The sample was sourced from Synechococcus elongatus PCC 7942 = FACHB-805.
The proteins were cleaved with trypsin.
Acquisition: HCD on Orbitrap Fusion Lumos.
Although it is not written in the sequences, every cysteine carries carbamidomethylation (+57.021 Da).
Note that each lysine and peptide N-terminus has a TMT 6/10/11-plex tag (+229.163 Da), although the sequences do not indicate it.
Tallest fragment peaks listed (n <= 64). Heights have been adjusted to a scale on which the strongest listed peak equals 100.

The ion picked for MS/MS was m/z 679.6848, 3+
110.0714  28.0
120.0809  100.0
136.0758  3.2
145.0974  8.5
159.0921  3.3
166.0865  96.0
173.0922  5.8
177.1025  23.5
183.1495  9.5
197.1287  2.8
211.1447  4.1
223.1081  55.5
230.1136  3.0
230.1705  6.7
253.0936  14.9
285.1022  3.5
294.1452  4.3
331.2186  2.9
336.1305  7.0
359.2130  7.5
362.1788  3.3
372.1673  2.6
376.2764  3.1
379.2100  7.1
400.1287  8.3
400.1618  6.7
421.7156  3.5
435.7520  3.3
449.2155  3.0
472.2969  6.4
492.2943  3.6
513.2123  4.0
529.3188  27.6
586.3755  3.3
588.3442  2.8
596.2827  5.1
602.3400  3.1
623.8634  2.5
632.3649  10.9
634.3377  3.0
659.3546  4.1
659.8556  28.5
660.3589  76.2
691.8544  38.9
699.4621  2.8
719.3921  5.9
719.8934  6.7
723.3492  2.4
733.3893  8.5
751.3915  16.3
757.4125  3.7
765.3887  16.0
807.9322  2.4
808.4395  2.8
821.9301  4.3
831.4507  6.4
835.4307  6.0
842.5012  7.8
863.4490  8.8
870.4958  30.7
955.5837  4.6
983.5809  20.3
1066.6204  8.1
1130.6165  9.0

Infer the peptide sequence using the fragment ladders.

The precursor sits at m/z 679.6848 with charge 3+, so the neutral mass is 2036.033 Da.

With water plus a proton (19.018) as the starting point, the y ladder from the C-terminus reads:
y1 166.0865: +147.0687 = F
y2 223.1081: +57.0216 = G
y3 294.1452: +71.0371 = A
Spacing between the final y ion and MH+: 1742.89 = residues not identified by this step

b series | from N-terminus | start H+ (1.007):
b1 359.2130: +358.2057 = E with the terminal +229.16
b2 472.2969: +113.0839 = L/I
b3 529.3188: +57.0219 = G
b4 660.3589: +131.0401 = M
b5 757.4125: +97.0536 = P
b6 870.4958: +113.0833 = L/I
b7 983.5809: +113.0851 = L/I
b8 1130.6165: +147.0356 = M(+15.99)

Given the precursor mass, the b ion at 1130.6165 and the y ion at 294.1452 break bonds that are 613.29 apart: residues not identified by this step

Combined: ELGMPLLM(+15.99)[613.29]AGF. These steps give only the mass of each gap. I and L are not distinguished.

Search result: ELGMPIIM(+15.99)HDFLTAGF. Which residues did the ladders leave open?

Gap 613.29 -> HDFLT (613.286)
Calculated mass 2036.031 Da; observed 2036.033 Da.

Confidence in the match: 0.98
Fragment ions:
y1 166.0865
y2 223.1081
y3 294.1452
b1 359.2130
b2 472.2969
b3 529.3188
b4 660.3589
b5 757.4125
b6 870.4958
b7 983.5809
b8 1130.6165
b9++ 634.3377
b10++ 691.8544
b11++ 765.3887
b12++ 821.9301
b8-CH4SO 1066.6204
b13-H2O++ 863.4490
a1 331.2186
a4 632.3649
a6 842.5012
a7 955.5837
int. TA-CO 145.0974
int. TA 173.0922
int. PI-CO 183.1495
int. PI 211.1447
int. TAG 230.1136
int. HD 253.0936
int. M(+15.99)H 285.1022
int. M(+15.99)HD 400.1287
int. HDF 400.1618
int. IM(+15.99)HD 513.2123
int. PIIM(+15.99)HD 723.3492
imm. H 110.0714
imm. F 120.0809
cleaved tag 230.1705